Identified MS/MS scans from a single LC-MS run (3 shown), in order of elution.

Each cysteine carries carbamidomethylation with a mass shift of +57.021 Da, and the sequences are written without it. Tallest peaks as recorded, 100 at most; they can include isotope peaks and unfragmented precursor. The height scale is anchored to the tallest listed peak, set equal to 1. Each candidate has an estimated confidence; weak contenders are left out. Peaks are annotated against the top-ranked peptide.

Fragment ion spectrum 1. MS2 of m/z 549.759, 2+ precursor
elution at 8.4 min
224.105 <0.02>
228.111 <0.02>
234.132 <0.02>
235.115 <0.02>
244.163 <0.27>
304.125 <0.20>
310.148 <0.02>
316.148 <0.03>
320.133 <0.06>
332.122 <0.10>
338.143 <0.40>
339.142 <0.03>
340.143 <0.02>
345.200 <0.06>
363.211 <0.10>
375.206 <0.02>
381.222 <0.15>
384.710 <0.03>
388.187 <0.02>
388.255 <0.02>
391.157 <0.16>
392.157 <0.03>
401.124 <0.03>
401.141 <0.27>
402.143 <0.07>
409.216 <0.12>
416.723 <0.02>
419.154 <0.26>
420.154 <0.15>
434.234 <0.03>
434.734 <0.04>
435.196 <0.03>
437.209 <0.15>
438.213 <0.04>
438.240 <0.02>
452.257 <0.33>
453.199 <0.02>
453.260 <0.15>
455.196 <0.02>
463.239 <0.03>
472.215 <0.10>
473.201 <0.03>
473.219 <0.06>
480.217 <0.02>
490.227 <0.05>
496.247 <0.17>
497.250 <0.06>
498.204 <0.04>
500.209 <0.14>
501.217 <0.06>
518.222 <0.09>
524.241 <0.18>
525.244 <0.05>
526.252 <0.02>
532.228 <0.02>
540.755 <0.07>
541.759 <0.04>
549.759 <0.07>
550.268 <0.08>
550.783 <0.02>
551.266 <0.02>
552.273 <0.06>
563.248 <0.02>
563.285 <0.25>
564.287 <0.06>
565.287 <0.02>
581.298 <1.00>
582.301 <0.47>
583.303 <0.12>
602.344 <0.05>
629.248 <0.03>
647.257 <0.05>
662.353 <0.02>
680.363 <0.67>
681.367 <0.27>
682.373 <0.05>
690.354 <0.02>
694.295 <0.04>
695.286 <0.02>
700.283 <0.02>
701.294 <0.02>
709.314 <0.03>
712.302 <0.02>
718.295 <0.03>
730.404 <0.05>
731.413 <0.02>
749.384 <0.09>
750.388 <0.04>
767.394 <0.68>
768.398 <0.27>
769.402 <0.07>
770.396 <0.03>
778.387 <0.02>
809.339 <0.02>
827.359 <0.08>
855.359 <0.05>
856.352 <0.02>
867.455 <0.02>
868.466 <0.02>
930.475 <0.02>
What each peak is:
  244.16 y2
  381.22 y3
  452.26 y4
  581.30 y5
  680.36 y6
  767.39 y7
  930.48 y8
  332.12 b3
  419.15 b4
  518.22 b5
  647.26 b6
  718.30 b7
  855.36 b8
  363.21 y3-H2O
  563.29 y5-H2O
  662.35 y6-H2O
  749.38 y7-H2O
  375.21 y7-H2O²⁺
  401.14 b4-H2O
  500.21 b5-H2O
  629.25 b6-H2O
  700.28 b7-H2O
  304.13 a3
  391.16 a4
  490.23 a5
  827.36 a8
  540.76 precursor-H2O²⁺
  549.76 precursor²⁺
  235.12 internal HP
  316.15 internal SVE
  320.13 internal EAH-H2O
  338.14 internal EAH
  435.20 internal EAHP
  437.21 internal VEAH
  392.16 a4+i
  402.14 b4-H2O+i
  420.15 b4+i
  438.21 internal VEAH+i
  453.26 y4+i
  564.29 y5-H2O+i
  565.29 y5-H2O+2i
  582.30 y5+i
  583.30 y5+2i
  681.37 y6+i
  682.37 y6+2i
  750.39 y7-H2O+i
  768.40 y7+i
  769.40 y7+2i
Ranking:
1. [-17.0265]-QGYSVEAHPK	99%
Bond coverage: 7 of 9; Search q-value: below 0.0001

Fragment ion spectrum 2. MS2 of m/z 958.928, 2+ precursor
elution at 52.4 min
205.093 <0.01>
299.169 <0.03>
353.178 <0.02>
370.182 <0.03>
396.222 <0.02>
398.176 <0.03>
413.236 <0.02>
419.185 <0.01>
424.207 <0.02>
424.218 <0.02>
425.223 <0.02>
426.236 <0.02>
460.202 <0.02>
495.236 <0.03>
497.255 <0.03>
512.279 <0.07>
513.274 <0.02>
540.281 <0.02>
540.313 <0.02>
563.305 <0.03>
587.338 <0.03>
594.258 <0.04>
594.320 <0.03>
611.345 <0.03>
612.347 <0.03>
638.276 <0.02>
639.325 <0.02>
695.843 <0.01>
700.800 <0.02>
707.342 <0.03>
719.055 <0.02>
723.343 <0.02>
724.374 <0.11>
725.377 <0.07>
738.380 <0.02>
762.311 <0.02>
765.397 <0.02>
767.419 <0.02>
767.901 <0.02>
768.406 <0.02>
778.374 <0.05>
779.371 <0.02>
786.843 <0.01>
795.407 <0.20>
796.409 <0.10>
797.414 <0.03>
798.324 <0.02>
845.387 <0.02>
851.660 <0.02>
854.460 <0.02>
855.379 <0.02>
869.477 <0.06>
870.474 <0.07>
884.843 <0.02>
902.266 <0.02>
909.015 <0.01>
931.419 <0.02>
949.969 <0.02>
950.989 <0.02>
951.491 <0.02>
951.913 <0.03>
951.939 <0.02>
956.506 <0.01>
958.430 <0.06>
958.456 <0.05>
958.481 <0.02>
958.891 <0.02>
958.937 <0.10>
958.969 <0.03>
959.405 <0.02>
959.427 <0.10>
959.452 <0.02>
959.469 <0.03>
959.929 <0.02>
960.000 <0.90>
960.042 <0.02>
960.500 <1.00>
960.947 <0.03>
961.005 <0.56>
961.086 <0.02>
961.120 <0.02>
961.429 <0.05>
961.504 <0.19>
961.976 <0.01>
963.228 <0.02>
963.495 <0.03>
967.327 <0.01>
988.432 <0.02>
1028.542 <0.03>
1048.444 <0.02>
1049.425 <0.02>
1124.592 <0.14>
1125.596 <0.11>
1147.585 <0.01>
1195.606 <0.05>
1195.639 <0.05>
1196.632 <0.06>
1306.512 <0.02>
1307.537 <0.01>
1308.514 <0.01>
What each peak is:
  1048.44 y9
  1306.51 y11
  299.17 b3
  512.28 b6
  611.35 b7
  353.18 b4-NH3
  424.22 b5-NH3
  594.32 b7-NH3
  958.94 precursor²⁺
Ranking:
1. NLAAAAVEEYSCEFGSAK	90%
Bond coverage: 4 of 17; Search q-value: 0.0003

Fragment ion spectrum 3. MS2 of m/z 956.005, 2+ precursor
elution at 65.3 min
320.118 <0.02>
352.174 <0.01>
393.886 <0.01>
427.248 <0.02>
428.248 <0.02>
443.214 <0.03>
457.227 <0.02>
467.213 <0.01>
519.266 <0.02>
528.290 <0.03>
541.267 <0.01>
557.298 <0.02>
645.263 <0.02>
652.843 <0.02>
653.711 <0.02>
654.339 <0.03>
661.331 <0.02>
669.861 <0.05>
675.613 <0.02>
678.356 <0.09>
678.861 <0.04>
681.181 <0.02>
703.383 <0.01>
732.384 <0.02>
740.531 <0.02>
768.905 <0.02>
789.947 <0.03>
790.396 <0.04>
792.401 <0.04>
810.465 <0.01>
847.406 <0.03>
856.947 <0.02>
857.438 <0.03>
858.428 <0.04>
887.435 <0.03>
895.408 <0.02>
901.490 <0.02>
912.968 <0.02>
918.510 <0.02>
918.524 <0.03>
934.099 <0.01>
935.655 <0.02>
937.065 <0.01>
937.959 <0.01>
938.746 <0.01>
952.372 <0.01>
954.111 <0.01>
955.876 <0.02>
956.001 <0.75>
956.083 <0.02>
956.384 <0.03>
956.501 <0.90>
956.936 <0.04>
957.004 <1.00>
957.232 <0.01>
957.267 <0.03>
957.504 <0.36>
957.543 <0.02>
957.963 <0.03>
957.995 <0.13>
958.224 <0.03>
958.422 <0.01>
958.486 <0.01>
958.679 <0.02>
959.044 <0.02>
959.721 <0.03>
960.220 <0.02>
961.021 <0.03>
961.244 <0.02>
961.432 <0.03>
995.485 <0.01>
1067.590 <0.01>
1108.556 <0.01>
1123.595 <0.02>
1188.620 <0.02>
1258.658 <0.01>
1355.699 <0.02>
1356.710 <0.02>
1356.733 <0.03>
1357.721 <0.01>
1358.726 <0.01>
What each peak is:
  519.27 y4
  703.38 y6
  1258.66 y11
  1355.70 y12
  678.36 y12²⁺
  792.40 y14²⁺
  856.95 y15²⁺
  443.21 b4
  790.40 b7
  847.41 b8
  732.38 b14²⁺
  669.86 y12-NH3²⁺
  956.00 precursor²⁺
  457.23 internal VEDL
  678.86 y12²⁺+i
  956.50 precursor²⁺+i
  957.00 precursor²⁺+2i
  957.50 precursor²⁺+3i
  1356.71 y12+i
  1357.72 y12+2i
  1358.73 y12+3i
Ranking:
1. VVEDLPHGFLTLAALCR	99%
Bond coverage: 10 of 16; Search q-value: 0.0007

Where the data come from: The study asks how antifreeze protein III (AFP III) protects cynomolgus macaque sperm during cryopreservation. Sperm proteomes of three groups were compared: fresh sperm, sperm frozen-thawed without AFP III, and sperm frozen-thawed with 0.1 µg/ml AFP III. Washed sperm were sonicated in lysis buffer, and protein was quantified by BCA and digested with trypsin. Peptides were separated on a 25 cm C18 column with a nanoElute UHPLC and analysed label-free on a timsTOF Pro in PASEF mode. Conditions of this sample: organism: Macaca fascicularis; material: sperm. The proteins were cleaved with trypsin. MS used: timsTOF Pro.